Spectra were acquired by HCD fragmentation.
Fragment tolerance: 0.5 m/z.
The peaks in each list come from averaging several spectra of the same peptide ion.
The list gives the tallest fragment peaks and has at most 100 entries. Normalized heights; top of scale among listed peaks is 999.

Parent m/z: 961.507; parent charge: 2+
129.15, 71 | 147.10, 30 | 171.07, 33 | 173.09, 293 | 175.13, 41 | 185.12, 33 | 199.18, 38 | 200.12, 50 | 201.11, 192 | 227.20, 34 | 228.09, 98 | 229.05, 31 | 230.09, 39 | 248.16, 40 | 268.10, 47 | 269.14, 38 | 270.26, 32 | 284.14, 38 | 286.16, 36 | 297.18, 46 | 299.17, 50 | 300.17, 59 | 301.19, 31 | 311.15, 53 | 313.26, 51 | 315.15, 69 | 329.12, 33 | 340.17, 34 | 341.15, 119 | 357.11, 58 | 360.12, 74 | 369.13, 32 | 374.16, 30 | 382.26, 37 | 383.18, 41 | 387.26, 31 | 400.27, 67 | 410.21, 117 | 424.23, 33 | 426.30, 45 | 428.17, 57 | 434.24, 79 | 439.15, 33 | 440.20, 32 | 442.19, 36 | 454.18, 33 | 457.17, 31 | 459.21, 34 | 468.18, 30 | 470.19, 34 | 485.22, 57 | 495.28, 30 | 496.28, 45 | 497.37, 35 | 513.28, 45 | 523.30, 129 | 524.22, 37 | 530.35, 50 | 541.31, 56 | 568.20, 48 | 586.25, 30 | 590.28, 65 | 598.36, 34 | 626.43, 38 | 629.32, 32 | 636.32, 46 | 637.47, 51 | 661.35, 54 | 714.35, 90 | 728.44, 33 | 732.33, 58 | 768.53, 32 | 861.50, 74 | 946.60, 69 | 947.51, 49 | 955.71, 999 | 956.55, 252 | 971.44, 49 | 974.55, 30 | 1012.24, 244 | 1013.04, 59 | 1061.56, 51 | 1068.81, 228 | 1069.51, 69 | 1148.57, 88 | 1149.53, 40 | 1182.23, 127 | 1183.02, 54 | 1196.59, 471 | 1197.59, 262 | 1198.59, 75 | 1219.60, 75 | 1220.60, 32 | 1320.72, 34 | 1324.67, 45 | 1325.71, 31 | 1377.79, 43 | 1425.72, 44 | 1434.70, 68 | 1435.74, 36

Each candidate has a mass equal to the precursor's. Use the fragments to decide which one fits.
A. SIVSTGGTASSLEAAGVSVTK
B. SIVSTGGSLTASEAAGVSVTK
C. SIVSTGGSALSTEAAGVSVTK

A = SIVSTGGTASSLEAAGVSVTK. Matched fragment ions of the b and y series: 18 for A, 16 for B and 15 for C.

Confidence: confident
Fragment matches:
ion	m/z
y1-H2O	129.15
y1	147.10
a2	173.09
b2	201.11
y2-H2O	230.09
y2	248.16
b3	300.17
b4-H2O	369.13
b4	387.26
y4	434.24
b5-H2O	470.19
y6	590.28
y7	661.35
y8-H2O	714.35
y8	732.33
y10	974.55
y12	1148.57
y12 M+1	1149.53
y13	1219.60
y13 M+1	1220.60
y14	1320.72
y15	1377.79
y16	1434.70
y16 M+1	1435.74